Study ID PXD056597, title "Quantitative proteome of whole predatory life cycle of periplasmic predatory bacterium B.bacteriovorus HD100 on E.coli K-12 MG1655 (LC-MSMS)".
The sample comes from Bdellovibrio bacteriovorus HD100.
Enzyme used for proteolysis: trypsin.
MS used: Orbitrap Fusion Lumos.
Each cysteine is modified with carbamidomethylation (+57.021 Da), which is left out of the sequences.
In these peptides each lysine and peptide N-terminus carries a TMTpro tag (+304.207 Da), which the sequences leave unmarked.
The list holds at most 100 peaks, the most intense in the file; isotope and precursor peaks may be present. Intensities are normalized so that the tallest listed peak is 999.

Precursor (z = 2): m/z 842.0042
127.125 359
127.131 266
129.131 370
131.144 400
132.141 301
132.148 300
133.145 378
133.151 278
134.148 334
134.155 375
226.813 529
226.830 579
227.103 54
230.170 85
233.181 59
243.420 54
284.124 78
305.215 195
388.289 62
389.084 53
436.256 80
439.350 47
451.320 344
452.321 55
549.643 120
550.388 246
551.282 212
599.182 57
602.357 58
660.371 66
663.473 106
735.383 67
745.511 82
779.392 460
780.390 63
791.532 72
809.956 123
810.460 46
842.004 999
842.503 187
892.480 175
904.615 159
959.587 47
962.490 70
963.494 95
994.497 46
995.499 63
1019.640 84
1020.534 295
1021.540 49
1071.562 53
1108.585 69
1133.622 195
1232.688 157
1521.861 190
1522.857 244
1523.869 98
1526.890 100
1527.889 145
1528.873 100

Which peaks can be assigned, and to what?
y1 451.320 | y2 550.388 | y3 663.473 | y4 791.532 | y5 904.615 | y6 1019.640 | b1 436.256 | b2 551.282 | b4 779.392 | b5 892.480 | b6 1020.534 | b7 1133.622 | b8 1232.688 | p(2+) 842.004 | intact tag 305.215 | reporter ion 127.125 | reporter ion 127.131 | reporter ion 129.131 | reporter ion 131.144 | reporter ion 132.141 | reporter ion 132.148 | reporter ion 133.145 | reporter ion 133.151 | reporter ion 134.148 | reporter ion 134.155 | y1+i 452.321 | b4+i 780.390 | p(2+)+i 842.503 | b6+i 1021.540

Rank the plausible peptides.
MDLDLQIVK, 0.99

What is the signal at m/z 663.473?
Ion: y3. m/z: 663.473. Corresponds to the last 3 residues (IVK), charge 1+.

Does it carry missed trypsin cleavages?
The peptide contains none.